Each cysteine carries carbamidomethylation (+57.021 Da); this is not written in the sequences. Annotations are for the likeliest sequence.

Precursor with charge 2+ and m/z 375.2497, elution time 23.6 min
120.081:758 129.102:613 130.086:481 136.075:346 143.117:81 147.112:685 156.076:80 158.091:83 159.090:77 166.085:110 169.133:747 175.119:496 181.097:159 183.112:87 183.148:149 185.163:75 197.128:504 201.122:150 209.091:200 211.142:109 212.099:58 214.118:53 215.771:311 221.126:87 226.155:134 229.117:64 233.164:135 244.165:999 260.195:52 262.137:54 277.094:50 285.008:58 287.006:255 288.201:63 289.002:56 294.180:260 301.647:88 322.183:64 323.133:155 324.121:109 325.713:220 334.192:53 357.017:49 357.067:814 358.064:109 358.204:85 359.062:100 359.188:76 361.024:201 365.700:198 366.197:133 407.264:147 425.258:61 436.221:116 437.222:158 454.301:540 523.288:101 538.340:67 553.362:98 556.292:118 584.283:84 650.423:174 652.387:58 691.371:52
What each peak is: y(1)-H2O+ at 129.102, y(1)-NH3+ at 130.086, y(1)+ at 147.112, a(2)+ at 169.133, b(2)+ at 197.128, y(2)-H2O+ at 226.155, y(2)+ at 244.165, internal-PVP at 294.180, y(6)++ at 325.713, internal-PVPI at 407.264, y(4)+ at 454.301, y(6)+ at 650.423
Top candidate: VPVPIPK
Certainty: 98%
Alternatives: none close
Chemical formula: C37H64N8O8; Share of listed intensity explained: 43%; Cleavages seen: 5 of 6; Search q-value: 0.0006; Protein: Titin (Ttn, A2ASS6); Residues the ladder does not order: P4-I5

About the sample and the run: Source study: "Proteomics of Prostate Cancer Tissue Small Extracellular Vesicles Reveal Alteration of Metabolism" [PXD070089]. organism=Mus musculus. The sample: material: prostate tissue small extracellular vesicles; extract: ultracentrifugation with iodixanol density cushion. Proteins were digested with trypsin. Instrument and fragmentation method: Q Exactive HF, HCD.